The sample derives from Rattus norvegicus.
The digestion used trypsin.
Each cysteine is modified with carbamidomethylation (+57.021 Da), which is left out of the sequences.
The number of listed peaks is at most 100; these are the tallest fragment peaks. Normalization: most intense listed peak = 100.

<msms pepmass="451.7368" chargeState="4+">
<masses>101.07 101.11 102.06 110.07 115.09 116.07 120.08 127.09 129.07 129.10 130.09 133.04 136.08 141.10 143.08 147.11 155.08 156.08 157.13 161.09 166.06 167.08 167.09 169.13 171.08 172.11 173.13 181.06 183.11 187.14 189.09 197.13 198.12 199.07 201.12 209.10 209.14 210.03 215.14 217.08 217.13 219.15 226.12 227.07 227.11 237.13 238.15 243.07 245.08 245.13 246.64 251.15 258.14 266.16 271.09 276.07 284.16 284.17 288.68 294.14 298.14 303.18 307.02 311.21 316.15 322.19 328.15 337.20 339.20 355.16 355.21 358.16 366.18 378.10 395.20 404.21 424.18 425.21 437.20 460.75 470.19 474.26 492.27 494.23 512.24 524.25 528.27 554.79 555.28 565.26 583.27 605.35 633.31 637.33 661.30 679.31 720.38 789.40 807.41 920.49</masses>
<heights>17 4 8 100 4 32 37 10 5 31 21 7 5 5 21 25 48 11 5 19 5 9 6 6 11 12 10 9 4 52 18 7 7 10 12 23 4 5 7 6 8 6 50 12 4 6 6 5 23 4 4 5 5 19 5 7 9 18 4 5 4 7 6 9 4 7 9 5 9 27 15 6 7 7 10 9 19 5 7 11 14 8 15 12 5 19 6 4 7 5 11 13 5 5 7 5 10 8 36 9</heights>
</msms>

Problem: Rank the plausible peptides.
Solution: EDLPGALSTLSDLHAHK 99%

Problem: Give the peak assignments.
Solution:
m/z 101.11: K immonium
m/z 102.06: a1
m/z 110.07: H immonium
m/z 129.10: y1-H2O
m/z 130.09: y1-NH3
m/z 147.11: y1
m/z 217.08: a2
m/z 226.12: internal PGA
m/z 227.07: b2-H2O
m/z 245.08: b2
m/z 246.64: y4++
m/z 266.16: y2-H2O
m/z 284.17: y2
m/z 298.14: internal LSD-H2O
m/z 303.18: y5++
m/z 316.15: internal LSD
m/z 322.19: internal LHA
m/z 337.20: y3-H2O
m/z 339.20: internal LPGA
m/z 355.21: y3
m/z 358.16: b3
m/z 366.18: internal DLH
m/z 395.20: y7-H2O++
m/z 404.21: y7++
m/z 437.20: b4-H2O
m/z 460.75: y8++
m/z 474.26: y4-H2O
m/z 492.27: y4
m/z 494.23: b5-H2O
m/z 512.24: b5
m/z 554.79: y10++
m/z 555.28: a6
m/z 565.26: b6-H2O
m/z 583.27: b6
m/z 605.35: y5
m/z 720.38: y6
m/z 789.40: y7-H2O
m/z 807.41: y7
m/z 920.49: y8